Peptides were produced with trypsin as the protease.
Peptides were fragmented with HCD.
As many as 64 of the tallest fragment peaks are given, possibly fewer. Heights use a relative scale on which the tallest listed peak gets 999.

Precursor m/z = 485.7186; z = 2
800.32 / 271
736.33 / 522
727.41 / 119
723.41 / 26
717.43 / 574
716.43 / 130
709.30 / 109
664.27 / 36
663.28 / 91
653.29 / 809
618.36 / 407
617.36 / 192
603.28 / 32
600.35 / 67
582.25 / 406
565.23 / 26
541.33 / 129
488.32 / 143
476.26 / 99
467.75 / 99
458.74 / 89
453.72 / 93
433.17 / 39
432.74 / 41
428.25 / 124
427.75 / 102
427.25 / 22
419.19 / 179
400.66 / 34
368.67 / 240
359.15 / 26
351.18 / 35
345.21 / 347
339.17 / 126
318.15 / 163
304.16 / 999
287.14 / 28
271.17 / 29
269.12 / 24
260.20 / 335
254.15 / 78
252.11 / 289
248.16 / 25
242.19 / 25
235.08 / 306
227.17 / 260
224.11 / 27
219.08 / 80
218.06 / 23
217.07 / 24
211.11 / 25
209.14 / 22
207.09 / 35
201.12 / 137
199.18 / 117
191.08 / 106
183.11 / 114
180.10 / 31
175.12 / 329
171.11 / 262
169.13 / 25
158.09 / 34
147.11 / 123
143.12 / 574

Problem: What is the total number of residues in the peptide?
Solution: Length: 8 residues.

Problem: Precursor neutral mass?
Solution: The value is 969.423 Da, the product of (m/z − 1.00728) and 2.

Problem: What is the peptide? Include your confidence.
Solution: GLM[Oxidation]AYDER, 0.99

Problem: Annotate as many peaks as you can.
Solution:
- y1 +R, 175.12
- y2 +E, 304.16
- y3 +D, 419.19
- y4 +Y, 582.25
- y5 +A, 653.29
- y6 +M[Oxidation], 800.32
- y6++, 400.66
- b2 +GL, 171.11
- b3 +M[Oxidation], 318.15
- y1-NH3, 158.09
- y2-NH3, 287.14
- y4-NH3, 565.23
- y6-CH4SO, 736.33
- y6-CH4SO++, 368.67
- b3-CH4SO, 254.15
- a2, 143.12
- parent-CH4SO++, 453.72
Probably co-isolated: NHVESLLR, charge 2, m/z 484.27; its peaks: b2 252.11, b3 351.18, y4 488.32, y5 617.36, y6 716.43